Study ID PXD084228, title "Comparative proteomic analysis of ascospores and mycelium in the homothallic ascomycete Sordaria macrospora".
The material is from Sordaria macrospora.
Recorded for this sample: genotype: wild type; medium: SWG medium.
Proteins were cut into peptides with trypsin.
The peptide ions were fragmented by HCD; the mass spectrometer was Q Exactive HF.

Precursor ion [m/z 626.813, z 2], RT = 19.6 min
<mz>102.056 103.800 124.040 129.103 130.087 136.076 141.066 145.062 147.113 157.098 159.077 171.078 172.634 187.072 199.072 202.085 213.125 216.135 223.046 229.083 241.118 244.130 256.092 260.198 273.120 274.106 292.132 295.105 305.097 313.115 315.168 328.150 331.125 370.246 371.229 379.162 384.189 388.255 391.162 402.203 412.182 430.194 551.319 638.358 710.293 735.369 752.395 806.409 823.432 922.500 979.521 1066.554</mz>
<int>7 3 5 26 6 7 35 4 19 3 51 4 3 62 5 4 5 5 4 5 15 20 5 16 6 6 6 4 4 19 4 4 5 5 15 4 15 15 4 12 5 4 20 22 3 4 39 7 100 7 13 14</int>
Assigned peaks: [(147.11, "y(1)"), (260.20, "y(2)"), (388.26, "y(3)"), (551.32, "y(4)"), (638.36, "y(5)"), (752.40, "y(6)"), (823.43, "y(7)"), (922.50, "y(8)"), (979.52, "y(9)"), (1066.55, "y(10)"), (187.07, "b(2)"), (274.11, "b(3)"), (331.13, "b(4)"), (430.19, "b(5)"), (129.10, "y(1)-H2O"), (130.09, "y(1)-NH3"), (370.25, "y(3)-H2O"), (371.23, "y(3)-NH3"), (735.37, "y(6)-NH3"), (806.41, "y(7)-NH3"), (256.09, "b(3)-H2O"), (313.12, "b(4)-H2O"), (412.18, "b(5)-H2O"), (159.08, "a(2)"), (145.06, "int SG"), (157.10, "int GV"), (244.13, "int SGV"), (273.12, "int ANS"), (292.13, "int YQ"), (315.17, "int SGVA"), (379.16, "int SYQ"), (102.06, "imm. E"), (136.08, "imm. Y")]
Top hit: GESGVANSYQLK
Match confidence: 99%
Modifications: none; Share of listed intensity explained: 80%; Bonds covered: 10 of 11; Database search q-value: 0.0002; Protein match: Acyltransferase MbtK/IucB-like conserved domain-containing protein (SMACR_07440, A0A8S8ZIL9); Residues: 35-46; Neutral mass: 1251.611 Da